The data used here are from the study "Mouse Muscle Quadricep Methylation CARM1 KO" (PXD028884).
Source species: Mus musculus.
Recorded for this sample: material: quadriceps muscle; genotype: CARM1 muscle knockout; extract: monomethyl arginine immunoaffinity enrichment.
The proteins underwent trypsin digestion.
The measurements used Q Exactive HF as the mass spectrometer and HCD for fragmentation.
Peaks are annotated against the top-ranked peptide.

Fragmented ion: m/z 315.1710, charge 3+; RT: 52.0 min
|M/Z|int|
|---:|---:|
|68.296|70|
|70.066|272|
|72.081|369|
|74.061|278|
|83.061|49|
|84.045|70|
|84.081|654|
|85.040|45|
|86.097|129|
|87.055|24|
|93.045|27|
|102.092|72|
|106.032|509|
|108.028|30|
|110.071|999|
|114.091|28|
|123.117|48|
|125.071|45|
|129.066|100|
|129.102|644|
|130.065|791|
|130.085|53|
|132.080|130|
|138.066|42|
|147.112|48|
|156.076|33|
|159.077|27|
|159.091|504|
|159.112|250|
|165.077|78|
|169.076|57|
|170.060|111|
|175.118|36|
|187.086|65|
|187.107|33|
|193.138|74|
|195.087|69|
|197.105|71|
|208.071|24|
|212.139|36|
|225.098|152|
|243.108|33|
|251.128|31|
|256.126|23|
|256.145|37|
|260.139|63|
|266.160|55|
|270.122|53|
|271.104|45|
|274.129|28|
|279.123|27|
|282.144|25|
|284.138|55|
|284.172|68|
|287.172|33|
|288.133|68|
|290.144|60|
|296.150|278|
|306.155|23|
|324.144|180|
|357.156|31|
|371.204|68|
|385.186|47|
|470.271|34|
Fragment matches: y1 +K (147.112); y1^2+ (74.061); y2 +H (284.172); y3 +S (371.204); y4 +V (470.271); b2 +TW (288.133); y1-18 (129.102); y1-17 (130.085); y2-18 (266.160); b2-18 (270.122); b3-18 (357.156); a2 (260.139); imm. V (72.081); imm. K-17 (84.081); imm. H (110.071); imm. W (159.091)
Call: TWSVVSHK
Reliability: high
Modifications: none
Calculated monoisotopic mass: 942.4923 Da
Precursor mass error: -1.2 ppm
Intensity explained: 47%
Bond coverage: 5 of 7
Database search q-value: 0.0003
Source protein: Titin (Ttn, A2ASS6)
Location: 29200-29207
Taxon: Mus musculus
Neutral mass: 942.491 Da
Stretches of unproven order: T1-W2, S3-V4